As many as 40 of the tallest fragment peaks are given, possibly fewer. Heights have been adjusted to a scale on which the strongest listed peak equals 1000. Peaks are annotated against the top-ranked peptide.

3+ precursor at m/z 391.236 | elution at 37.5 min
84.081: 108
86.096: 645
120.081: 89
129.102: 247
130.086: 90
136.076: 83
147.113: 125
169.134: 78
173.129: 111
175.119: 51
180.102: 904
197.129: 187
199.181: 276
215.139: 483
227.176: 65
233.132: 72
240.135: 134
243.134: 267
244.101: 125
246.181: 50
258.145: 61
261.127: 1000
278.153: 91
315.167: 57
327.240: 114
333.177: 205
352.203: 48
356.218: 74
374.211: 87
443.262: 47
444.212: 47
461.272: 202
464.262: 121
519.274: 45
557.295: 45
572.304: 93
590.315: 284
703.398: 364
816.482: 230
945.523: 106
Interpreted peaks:
ion	m/z
y1	147.113
y3	333.177
y4	461.272
y5	590.315
y6	703.398
y6++	352.203
y7	816.482
y8	945.523
b2	227.176
b3	356.218
y1-H2O	129.102
y1-NH3	130.086
y2-H2O	258.145
y3-H2O	315.167
y4-H2O	443.262
y5-H2O	572.304
y8-H2O++	464.262
a2	199.181
internal-IE-CO	215.139
internal-IE	243.134
internal-EKGE	444.212
immonium K-NH3	84.081
immonium L/I	86.096
Sequence: IIEIIEKGEK - confident
PTMs: none
Calculated mass: 1170.6860 Da
Matched intensity: 57%
Bonds covered: 7 of 9
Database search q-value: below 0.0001
Neutral mass: 1170.686 Da

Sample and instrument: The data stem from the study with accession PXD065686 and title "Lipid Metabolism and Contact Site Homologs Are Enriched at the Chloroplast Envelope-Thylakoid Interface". Source species: Lathyrus oleraceus. Pea chloroplasts were lysed, and membranes were separated on discontinuous then continuous sucrose gradients. Fractions were TCA-precipitated, gel-loaded and digested in-gel with trypsin. Peptides were run by nano-LC-MS/MS on a CSH C18 column with an Orbitrap Eclipse and searched with Mascot. Proteins were cut into peptides with trypsin. Recorded on Orbitrap Eclipse.